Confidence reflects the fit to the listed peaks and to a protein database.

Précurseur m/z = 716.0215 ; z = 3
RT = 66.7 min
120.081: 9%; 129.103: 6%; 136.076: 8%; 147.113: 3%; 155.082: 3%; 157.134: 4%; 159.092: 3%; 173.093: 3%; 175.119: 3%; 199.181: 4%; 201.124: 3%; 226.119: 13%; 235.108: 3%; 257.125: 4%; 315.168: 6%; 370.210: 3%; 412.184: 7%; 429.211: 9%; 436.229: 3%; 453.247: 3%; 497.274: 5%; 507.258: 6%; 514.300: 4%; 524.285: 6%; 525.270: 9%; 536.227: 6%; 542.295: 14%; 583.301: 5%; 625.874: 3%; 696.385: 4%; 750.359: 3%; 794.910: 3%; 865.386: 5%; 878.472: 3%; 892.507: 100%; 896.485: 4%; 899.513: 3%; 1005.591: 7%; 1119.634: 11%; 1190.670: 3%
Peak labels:
- 175.119: y1
- 536.227: y4
- 750.359: y6
- 865.386: y7
- 583.301: b11-NH3++
- 120.081: Imm-F
- 159.092: Imm-W
Possible peptides: {"VSLGLWHNFGAVDTLSNC(+57.02)R": "tentative"}
Precursor neutral mass: 2145.043 Da

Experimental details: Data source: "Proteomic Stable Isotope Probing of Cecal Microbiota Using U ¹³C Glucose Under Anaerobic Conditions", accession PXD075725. Conditions of this sample: organism: mouse cecal microbiota; treatment: 100% U-13C glucose labelling; medium: deoxygenated M9 medium with 0.3 g/L sodium thioglycolate; setting: anaerobic incubation. Protein digestion was performed with trypsin. Instrument: Orbitrap Fusion Lumos (fragmentation by HCD).